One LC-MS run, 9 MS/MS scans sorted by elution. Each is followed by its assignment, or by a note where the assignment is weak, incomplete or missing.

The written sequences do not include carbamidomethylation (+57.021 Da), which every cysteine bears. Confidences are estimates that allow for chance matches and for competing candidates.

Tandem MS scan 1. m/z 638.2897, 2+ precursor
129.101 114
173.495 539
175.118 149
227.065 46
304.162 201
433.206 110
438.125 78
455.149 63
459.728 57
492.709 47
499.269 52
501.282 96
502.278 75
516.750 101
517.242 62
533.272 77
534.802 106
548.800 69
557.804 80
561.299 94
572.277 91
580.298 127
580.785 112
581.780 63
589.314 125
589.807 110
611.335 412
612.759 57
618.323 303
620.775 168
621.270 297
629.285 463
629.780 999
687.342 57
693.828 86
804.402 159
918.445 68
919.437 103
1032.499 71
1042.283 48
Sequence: QDNNWGKEER
Reliability: 0.99
Theoretical neutral mass: 1274.5640 Da; Protein's organism: Mus musculus; Precursor neutral mass: 1274.565 Da
Assignments: 175.118 -> y1+ | 304.162 -> y2+ | 433.206 -> y3+ | 561.299 -> y4+ | 618.323 -> y5+ | 804.402 -> y6+ | 918.445 -> y7+ | 459.728 -> y7++ | 1032.499 -> y8+ | 516.750 -> y8++ | 227.065 -> b2-NH3+ | 455.149 -> b4-NH3+ | 629.285 -> prec-H2O++ | 629.780 -> prec-NH3++

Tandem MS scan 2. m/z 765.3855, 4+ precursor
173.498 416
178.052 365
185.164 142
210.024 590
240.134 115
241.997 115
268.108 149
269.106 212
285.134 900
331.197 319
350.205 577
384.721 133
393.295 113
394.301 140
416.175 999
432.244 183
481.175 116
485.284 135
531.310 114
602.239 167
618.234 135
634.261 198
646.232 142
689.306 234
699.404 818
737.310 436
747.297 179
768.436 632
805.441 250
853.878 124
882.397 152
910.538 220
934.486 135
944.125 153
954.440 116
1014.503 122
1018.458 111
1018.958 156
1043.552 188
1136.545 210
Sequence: VLQQKLEAIEDDSGRETDSSSAPAVTPSK
Reliability: 0.90
Theoretical neutral mass: 3057.5102 Da; Protein's organism: Mus musculus; Precursor neutral mass: 3057.513 Da
Assignments: 331.197 -> y3+ | 432.244 -> y4+ | 531.310 -> y5+ | 699.404 -> y7+ | 350.205 -> y7++ | 1018.458 -> y20++ | 910.538 -> b8+ | 1014.503 -> b18++ | 1136.545 -> b21-NH3++ | 185.164 -> a2+ | 240.134 -> int APA | 1018.958 -> y20++ iso1

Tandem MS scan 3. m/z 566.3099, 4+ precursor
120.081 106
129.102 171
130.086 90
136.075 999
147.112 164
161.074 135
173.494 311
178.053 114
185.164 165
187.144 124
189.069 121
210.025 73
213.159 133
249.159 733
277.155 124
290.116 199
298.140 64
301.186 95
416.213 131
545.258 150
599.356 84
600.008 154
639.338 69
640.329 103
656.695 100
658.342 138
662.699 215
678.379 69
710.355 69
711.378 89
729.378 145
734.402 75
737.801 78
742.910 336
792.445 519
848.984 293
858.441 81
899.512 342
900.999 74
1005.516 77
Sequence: YLGMTLVERPKGEELSAAAVK
Reliability: 0.90
Theoretical neutral mass: 2261.2090 Da; Protein's organism: Mus musculus; Precursor neutral mass: 2261.210 Da
Assignments: 147.112 -> y1+ | 678.379 -> y13++ | 742.910 -> y14++ | 792.445 -> y15++ | 848.984 -> y16++ | 899.512 -> y17++ | 600.008 -> y17+++ | 662.699 -> y19+++ | 277.155 -> b2+ | 129.102 -> y1-H2O+ | 130.086 -> y1-NH3+ | 734.402 -> y14-NH3++ | 729.378 -> b13-NH3++ | 249.159 -> a2+ | 161.074 -> int GM-CO | 185.164 -> int LV-CO | 189.069 -> int GM | 213.159 -> int LV | 290.116 -> int GMT | 136.075 -> imm(Y)

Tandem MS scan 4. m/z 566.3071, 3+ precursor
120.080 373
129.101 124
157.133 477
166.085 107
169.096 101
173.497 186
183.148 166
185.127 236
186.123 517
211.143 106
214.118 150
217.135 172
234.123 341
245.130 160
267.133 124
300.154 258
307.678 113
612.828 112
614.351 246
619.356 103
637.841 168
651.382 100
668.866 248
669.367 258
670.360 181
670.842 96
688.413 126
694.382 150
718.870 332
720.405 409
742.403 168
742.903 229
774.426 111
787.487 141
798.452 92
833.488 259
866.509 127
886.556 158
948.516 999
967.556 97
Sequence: NVFPLEQAFVYNKK
Reliability: 0.90
Theoretical neutral mass: 1695.8984 Da; Protein's organism: Mus musculus; Precursor neutral mass: 1695.899 Da
Assignments: 651.382 -> y5+ | 798.452 -> y6+ | 668.866 -> y11++ | 742.403 -> y12++ | 214.118 -> b2+ | 129.101 -> y1-H2O+ | 186.123 -> a2+ | 120.080 -> imm(F) | 669.367 -> y11++ iso1 | 742.903 -> y12++ iso1

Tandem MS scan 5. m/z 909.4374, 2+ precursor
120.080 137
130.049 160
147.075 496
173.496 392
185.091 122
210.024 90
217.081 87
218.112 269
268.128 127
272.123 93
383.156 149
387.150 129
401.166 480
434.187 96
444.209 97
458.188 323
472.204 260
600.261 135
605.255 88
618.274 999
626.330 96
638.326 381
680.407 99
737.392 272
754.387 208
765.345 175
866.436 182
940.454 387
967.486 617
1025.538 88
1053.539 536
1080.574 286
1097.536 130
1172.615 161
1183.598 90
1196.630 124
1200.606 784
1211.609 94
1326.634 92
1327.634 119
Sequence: STTTTDMITEVGTAFSR
Reliability: 0.90
Theoretical neutral mass: 1816.8513 Da; Protein's organism: Mus musculus; Precursor neutral mass: 1816.860 Da
Assignments: 638.326 -> y6+ | 737.392 -> y7+ | 866.436 -> y8+ | 967.486 -> y9+ | 1080.574 -> y10+ | 1211.609 -> y11+ | 1326.634 -> y12+ | 272.123 -> b3-H2O+ | 120.080 -> imm(F) | 1327.634 -> y12+ iso1

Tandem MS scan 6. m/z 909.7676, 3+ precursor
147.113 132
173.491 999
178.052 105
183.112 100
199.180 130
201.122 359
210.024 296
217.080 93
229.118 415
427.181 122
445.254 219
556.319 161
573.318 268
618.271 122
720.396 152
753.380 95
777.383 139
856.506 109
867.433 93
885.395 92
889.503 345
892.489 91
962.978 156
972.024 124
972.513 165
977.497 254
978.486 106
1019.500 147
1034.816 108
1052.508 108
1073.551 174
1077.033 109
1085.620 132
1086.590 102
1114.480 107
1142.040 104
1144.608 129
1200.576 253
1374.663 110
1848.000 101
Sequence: EVTDMNLNVINEGGIDKLGEYM(+15.99)EK
Reliability: 0.90
Theoretical neutral mass: 2726.2779 Da; Protein's organism: Mus musculus; Precursor neutral mass: 2726.281 Da
Assignments: 147.113 -> y1+ | 885.395 -> y7+ | 962.978 -> y17++ | 1019.500 -> y18++ | 1142.040 -> y20++ | 229.118 -> b2+ | 978.486 -> b18++ | 427.181 -> b4-H2O+ | 201.122 -> a2+

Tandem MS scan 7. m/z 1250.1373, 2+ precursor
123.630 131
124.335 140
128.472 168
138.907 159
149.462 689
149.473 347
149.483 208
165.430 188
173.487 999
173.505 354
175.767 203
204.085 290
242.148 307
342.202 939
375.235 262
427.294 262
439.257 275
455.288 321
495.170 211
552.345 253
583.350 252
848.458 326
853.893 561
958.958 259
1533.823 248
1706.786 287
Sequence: LDIIQPLPETCEEISSDALTVR
Reliability: 0.90
Theoretical neutral mass: 2498.2574 Da; Protein's organism: Mus musculus; Precursor neutral mass: 2498.260 Da
Assignments: 375.235 -> y3+ | 848.458 -> y8+ | 1706.786 -> y15+ | 853.893 -> y15++ | 958.958 -> y17++ | 342.202 -> b3+ | 455.288 -> b4+ | 583.350 -> b5+ | 427.294 -> a4+

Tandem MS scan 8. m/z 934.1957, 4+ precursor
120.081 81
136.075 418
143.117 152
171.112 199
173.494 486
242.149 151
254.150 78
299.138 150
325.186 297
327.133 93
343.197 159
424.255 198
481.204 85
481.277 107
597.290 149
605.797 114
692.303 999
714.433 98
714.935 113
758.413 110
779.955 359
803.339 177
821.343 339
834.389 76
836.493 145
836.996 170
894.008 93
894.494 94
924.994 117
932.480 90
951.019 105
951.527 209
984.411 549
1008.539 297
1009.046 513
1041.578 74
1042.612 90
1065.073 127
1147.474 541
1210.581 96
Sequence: AVATVGPISVAMDASHPSLQFYSSGIYYEPNCSSK
Reliability: 0.60
Precursor neutral mass: 3732.754 Da
Assignments: 481.204 -> y4+ | 692.303 -> y6+ | 821.343 -> y7+ | 984.411 -> y8+ | 1147.474 -> y9+ | 171.112 -> b2+ | 242.149 -> b3+ | 343.197 -> b4+ | 803.339 -> y7-H2O+ | 325.186 -> b4-H2O+ | 424.255 -> b5-H2O+ | 481.277 -> b6-H2O+ | 143.117 -> a2+ | 254.150 -> int VGP | 299.138 -> int YY-CO | 327.133 -> int YY | 120.081 -> imm(F) | 136.075 -> imm(Y)

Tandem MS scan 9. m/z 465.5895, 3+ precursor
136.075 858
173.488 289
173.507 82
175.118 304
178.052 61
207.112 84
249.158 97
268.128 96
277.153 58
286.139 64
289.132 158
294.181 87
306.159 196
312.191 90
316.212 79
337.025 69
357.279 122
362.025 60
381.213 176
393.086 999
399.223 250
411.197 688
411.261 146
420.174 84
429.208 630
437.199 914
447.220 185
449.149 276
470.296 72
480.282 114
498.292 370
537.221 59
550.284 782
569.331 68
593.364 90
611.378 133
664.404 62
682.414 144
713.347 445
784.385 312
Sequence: SPTLVIAYLMMR
Reliability: 0.99
Theoretical neutral mass: 1393.7462 Da; Protein's organism: Mus musculus; Precursor neutral mass: 1393.747 Da
Assignments: 175.118 -> y1+ | 306.159 -> y2+ | 437.199 -> y3+ | 550.284 -> y4+ | 713.347 -> y5+ | 784.385 -> y6+ | 286.139 -> b3+ | 399.223 -> b4+ | 498.292 -> b5+ | 611.378 -> b6+ | 682.414 -> b7+ | 289.132 -> y2-NH3+ | 420.174 -> y3-NH3+ | 268.128 -> b3-H2O+ | 381.213 -> b4-H2O+ | 480.282 -> b5-H2O+ | 593.364 -> b6-H2O+ | 664.404 -> b7-H2O+ | 470.296 -> a5+ | 249.158 -> int YL-CO | 277.153 -> int YL | 294.181 -> int PTL-H2O | 312.191 -> int PTL | 411.261 -> int PTLV | 136.075 -> imm(Y)

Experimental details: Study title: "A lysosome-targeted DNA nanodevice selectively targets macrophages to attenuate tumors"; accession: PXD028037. Source species: Mus musculus. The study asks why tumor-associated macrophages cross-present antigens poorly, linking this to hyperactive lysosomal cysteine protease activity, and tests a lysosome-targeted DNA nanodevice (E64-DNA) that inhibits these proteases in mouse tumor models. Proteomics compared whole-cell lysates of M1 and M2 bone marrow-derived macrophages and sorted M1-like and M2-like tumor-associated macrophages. Cells lysed in 4% sodium deoxycholate, reduced with DTT, alkylated with iodoacetamide, trypsin digested overnight, SDC removed by TFA precipitation, desalted on Oasis HLB µElution plate; LC-MS/MS on Orbitrap Fusion Lumos. The digest was prepared with trypsin. Mass spectrometer Orbitrap Fusion Lumos, fragmentation HCD.